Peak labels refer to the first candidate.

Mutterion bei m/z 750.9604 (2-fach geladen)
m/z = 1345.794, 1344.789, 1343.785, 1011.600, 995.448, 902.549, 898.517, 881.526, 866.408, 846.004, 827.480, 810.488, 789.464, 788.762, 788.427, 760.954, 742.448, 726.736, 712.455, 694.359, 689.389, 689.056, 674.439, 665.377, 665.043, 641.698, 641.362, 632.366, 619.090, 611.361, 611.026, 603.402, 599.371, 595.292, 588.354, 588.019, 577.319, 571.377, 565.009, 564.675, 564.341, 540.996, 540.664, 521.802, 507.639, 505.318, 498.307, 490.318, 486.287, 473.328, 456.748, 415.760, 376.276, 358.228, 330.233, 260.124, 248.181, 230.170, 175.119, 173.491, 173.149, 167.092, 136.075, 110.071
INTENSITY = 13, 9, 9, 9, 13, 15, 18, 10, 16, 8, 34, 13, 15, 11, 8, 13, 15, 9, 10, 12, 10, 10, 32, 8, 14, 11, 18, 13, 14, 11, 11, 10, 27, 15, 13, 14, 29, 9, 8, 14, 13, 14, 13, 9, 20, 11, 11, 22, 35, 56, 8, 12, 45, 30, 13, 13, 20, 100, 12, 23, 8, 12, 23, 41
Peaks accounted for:
376.276  y1 +K[+229.1629]
490.318  y2 +N
603.402  y3 +I
674.439  y4 +A
789.464  y5 +D
902.549  y6 +I
358.228  b1 +[+229.1629]-Q
486.287  b2 +Q
599.371  b3 +I
712.455  b4 +I
827.480  b5 +D
898.517  b6 +A
1011.600  b7 +I
330.233  a1
571.377  a3
742.448  parent-NH3++
230.170  tag ion
Putative peptide: [+229.1629]-QQIIDAINK[+229.1629]
Match confidence: confident
Formula: C61[13C]8H119N15[15N]2O19
Precursor mass error: -1.0 ppm
Share of listed intensity explained: 39%
Cleavages seen: 8 of 8
Precursor neutral mass: 1499.906 Da
Residues the ladder does not order: none

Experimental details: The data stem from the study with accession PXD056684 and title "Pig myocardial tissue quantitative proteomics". Sample: Sus scrofa domesticus. Sample details: strain: Large White; material: myocardial tissue. Digested with trypsin. Precursors were fragmented using HCD; instrument: Orbitrap Fusion.